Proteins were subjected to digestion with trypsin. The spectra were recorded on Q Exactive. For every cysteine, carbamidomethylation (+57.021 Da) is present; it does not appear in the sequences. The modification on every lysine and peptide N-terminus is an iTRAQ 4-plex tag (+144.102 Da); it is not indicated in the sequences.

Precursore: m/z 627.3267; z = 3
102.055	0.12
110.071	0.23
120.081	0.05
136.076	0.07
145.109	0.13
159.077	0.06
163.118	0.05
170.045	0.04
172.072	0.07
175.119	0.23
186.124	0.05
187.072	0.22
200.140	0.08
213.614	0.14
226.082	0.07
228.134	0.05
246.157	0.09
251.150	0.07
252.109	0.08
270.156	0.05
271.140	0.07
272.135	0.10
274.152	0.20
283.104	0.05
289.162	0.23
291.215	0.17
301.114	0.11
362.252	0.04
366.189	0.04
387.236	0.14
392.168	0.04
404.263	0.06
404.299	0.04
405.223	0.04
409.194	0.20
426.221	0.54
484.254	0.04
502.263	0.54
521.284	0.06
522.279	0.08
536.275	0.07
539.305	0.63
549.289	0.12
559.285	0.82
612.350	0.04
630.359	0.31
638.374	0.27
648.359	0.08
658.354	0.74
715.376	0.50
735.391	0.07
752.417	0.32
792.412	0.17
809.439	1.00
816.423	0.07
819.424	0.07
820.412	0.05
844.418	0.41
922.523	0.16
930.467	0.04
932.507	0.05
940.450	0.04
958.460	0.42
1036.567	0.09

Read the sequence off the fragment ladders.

From precursor m/z 627.3267 and charge 3+, the neutral mass comes to 1878.958 Da.

y series, C-terminal residue first, counted from water plus a proton (19.018):
y1 175.119: +156.101 = R
y2 289.162: +114.043 = N
y3 426.221: +137.059 = H
y4 539.305: +113.084 = L/I
y5 638.374: +99.069 = V
y6 752.417: +114.043 = N
y7 809.439: +57.022 = G
y8 922.523: +113.084 = L/I
y9 1036.567: +114.044 = N
From the last y ion to the intact peptide (MH+): 843.40 = unidentified residues

b series from the N-terminal end, starting value H+ (1.007):
b1 274.152: +273.145 = E with the terminal +144.10
b2 387.236: +113.084 = L/I
b3 502.263: +115.027 = D
b4 559.285: +57.022 = G
b5 658.354: +99.069 = V
b6 715.376: +57.022 = G
b7 844.418: +129.042 = E
b8 958.460: +114.042 = N

ELDGVGENLGNVIHNR, calculated mass 1878.967 Da, is the peptide that was matched. Telling L from I takes more than these masses.

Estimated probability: 99%
Matched peaks: y1+ = 175.119, y2+ = 289.162, y3+ = 426.221, y3++ = 213.614, y4+ = 539.305, y4++ = 270.156, y5+ = 638.374, y6+ = 752.417, y7+ = 809.439, y7++ = 405.223, y8+ = 922.523, y9+ = 1036.567, b1+ = 274.152, b2+ = 387.236, b3+ = 502.263, b4+ = 559.285, b5+ = 658.354, b6+ = 715.376, b7+ = 844.418, b8+ = 958.460, y2-NH3+ = 272.135, y3-NH3+ = 409.194, y4-NH3+ = 522.279, y6-NH3+ = 735.391, y7-NH3+ = 792.412, b3-H2O+ = 484.254, b8-H2O+ = 940.450, a1+ = 246.157, a5+ = 630.359, a7+ = 816.423, a8+ = 930.467, GE-CO internal = 159.077, GN internal = 172.072, GE internal = 187.072, NL-CO internal = 200.140, NL internal = 228.134, IH internal = 251.150, HN internal = 252.109, GNV internal = 271.140, GEN-H2O internal = 283.104, GEN internal = 301.114, imm E = 102.055, imm H = 110.071, whole tag = 145.109